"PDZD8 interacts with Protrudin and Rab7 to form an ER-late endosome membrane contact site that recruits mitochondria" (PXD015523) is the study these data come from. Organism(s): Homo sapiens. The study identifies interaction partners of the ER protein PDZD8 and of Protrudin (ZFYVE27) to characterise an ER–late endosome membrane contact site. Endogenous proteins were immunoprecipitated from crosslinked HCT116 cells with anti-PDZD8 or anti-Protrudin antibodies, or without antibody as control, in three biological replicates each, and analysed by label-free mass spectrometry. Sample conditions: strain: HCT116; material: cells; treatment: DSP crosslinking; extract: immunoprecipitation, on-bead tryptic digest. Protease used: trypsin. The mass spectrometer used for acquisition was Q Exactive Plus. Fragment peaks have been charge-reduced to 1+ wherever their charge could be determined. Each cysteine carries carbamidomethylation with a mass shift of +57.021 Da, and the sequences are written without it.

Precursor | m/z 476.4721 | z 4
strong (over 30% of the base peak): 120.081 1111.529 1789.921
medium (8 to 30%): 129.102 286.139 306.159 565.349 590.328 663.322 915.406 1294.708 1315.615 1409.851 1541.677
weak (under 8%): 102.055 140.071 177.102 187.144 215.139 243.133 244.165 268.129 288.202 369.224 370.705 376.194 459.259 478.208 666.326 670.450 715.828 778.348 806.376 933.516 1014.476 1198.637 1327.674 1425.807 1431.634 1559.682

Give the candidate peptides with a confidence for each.
ETLEDGFPVHDGKGDMR (0.99)

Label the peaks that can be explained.
306.159 (y2 +MR) | 478.208 (y4 +GD) | 663.322 (y6 +GK) | 778.348 (y7 +D) | 915.406 (y8 +H) | 1014.476 (y9 +V) | 1111.529 (y10 +P) | 1315.615 (y12 +GF) | 715.828 (y13²⁺ +D) | 1559.682 (y14 +E) | 1541.677 (y14-H2O) | 102.055 (a1) | 187.144 (TL-CO internal) | 215.139 (TL internal) | 243.133 (LE internal) | 120.081 (immonium F)

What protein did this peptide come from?
Heme oxygenase 2 (HMOX2, P30519), residues 247 to 263.

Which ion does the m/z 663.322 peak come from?
Assignment for m/z 663.322: y6, i.e. the last 6 residues (GKGDMR), charge 1+.

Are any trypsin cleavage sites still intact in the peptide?
Total missed: 1 (after K13).

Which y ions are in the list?
y2, y4, y6, y7, y8, y9, y10, y12, y13 and y14.